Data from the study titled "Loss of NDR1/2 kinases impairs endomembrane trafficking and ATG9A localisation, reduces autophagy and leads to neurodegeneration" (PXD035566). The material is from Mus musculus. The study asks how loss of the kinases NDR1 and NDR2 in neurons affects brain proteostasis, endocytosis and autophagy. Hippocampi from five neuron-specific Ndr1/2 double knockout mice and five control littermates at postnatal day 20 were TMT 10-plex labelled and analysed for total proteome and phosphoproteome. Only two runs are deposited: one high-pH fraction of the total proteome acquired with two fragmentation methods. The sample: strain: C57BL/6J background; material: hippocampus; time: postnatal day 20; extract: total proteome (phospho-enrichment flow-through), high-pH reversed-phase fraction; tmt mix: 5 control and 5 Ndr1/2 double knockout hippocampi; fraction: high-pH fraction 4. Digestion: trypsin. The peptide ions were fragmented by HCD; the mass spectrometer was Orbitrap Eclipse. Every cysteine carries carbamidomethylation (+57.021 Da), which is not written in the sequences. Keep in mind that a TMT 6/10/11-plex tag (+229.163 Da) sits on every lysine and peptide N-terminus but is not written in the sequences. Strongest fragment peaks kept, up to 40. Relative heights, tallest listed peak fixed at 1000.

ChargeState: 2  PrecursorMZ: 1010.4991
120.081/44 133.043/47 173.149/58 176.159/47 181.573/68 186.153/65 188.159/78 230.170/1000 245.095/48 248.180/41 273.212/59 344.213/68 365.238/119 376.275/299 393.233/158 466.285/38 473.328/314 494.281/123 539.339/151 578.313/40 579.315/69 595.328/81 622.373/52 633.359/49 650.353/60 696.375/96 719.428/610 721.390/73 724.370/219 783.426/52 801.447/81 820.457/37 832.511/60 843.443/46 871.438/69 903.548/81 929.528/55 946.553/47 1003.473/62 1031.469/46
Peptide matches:
  YTTEFCSTPACPK (confident, 99%)
Formula: C83[13C]8H140N18[15N]2O27S2
Calculated monoisotopic mass: 2018.9847 Da
Precursor error: -0.5 ppm
Cleavages seen: 10 of 12
Observed mass: 2018.984 Da
Order taken from the database: S7-T8, P9-A10
Fragment annotation:
immonium F: 120.081
immonium C(cam): 133.043
intact tag: 230.170
a1: 365.238
y1: 376.275
b1: 393.233
a2: 466.285
y2: 473.328
b2: 494.281
b3: 595.328
y3: 633.359
a4: 696.375
b4: 724.370
y5: 801.447
a5: 843.443
b5: 871.438
a6: 1003.473
b6: 1031.469